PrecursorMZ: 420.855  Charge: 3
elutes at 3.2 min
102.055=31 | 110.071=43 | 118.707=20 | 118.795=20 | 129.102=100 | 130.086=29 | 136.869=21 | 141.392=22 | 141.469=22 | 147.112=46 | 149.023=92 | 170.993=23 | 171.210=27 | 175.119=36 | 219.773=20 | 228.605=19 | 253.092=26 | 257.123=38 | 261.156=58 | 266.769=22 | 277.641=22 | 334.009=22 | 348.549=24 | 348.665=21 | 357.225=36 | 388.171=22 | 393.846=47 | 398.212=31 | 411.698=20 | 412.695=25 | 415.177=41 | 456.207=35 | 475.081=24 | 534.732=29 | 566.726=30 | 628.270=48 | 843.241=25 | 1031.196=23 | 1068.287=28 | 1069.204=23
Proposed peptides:
* KDEM[Oxidation]LDDHNK (0.99)
PTMs: oxidation on M4
Calculated mass: 1259.5452 Da
Backbone bonds with an ion: 6 of 9
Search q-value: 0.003
Protein: 1-acylglycerol-3-phosphate O-acyltransferase (AXG93_3242s1290, A0A176WHA5)
Precursor neutral mass: 1259.543 Da
Order taken from the database: D2-L5
Peak labels: 102.06 -> imm E | 110.07 -> imm H | 129.10 -> y1-H2O | 130.09 -> y1-NH3 | 147.11 -> y1 | 257.12 -> y4++ | 261.16 -> y2 | 398.21 -> y3 | 415.18 -> p-NH3+++ | 456.21 -> b4-CH4SO | 534.73 -> y9-CH4SO++ | 566.73 -> y9++ | 628.27 -> y5

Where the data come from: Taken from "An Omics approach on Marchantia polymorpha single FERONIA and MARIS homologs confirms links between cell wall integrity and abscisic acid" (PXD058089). Material from Marchantia polymorpha was analysed. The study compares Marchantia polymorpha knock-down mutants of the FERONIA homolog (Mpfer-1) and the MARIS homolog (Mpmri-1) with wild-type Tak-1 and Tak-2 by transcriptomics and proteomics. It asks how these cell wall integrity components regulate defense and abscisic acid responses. Enzymatic digestion was performed using trypsin. The spectra come from Q Exactive Plus, and fragmentation was by HCD.